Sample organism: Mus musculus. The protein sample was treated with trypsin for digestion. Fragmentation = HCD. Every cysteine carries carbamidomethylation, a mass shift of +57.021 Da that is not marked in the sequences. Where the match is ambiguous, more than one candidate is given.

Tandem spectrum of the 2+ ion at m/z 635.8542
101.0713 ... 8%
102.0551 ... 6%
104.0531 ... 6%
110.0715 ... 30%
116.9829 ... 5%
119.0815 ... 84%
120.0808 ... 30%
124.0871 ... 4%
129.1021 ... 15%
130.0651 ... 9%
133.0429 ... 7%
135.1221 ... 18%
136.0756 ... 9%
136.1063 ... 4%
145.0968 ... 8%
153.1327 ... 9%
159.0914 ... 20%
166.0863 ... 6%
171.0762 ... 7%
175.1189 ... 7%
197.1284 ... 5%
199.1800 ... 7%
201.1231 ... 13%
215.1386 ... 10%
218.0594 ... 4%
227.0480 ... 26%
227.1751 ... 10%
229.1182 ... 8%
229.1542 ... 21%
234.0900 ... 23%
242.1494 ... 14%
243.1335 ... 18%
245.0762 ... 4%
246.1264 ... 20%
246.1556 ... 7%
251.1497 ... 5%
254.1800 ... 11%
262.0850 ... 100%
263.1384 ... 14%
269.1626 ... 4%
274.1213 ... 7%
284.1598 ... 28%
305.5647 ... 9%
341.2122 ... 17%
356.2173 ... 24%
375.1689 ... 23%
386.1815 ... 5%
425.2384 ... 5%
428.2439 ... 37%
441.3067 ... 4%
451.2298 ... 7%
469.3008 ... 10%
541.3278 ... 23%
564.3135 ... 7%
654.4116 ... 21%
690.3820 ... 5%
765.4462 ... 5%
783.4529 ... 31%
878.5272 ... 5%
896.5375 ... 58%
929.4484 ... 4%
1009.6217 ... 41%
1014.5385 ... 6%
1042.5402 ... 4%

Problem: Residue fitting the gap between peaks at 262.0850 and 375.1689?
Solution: The separation is 113.0839, consistent with leucine or isoleucine (L/I) at residue mass 113.0841.

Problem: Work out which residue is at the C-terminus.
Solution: K (lysine).

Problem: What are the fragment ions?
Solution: 102.0551: immonium E; 133.0429: immonium C(cam); 135.1221: y1-H2O; 136.1063: y1-NH3; 153.1327: y1; 199.1800: internal IL-CO; 201.1231: internal LS; 215.1386: internal LE-CO; 227.1751: internal IL; 234.0900: a2; 243.1335: internal LE; 246.1264: internal CI-CO; 254.1800: y2; 262.0850: b2; 274.1213: internal CI; 341.2122: y3; 356.2173: internal ILE; 375.1689: b3; 428.2439: y4; 469.3008: internal ILEI; 541.3278: y5; 654.4116: y6; 765.4462: y7-H2O; 783.4529: y7; 878.5272: y8-H2O; 896.5375: y8; 1009.6217: y9

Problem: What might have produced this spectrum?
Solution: TCILEILSSTK[+6.0201]
Probability correct: 99%
Other contenders: none in contention

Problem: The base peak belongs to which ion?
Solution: mz=262.0850; ion=b2; description=the first 2 residues (TC), charge 1+

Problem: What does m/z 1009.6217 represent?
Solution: The ion observed at m/z 1009.6217 is y9. It represents the last 9 residues (ILEILSSTK), charge 1+.

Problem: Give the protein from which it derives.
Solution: Titin (Ttn, A2ASS6), residues 6928 to 6938.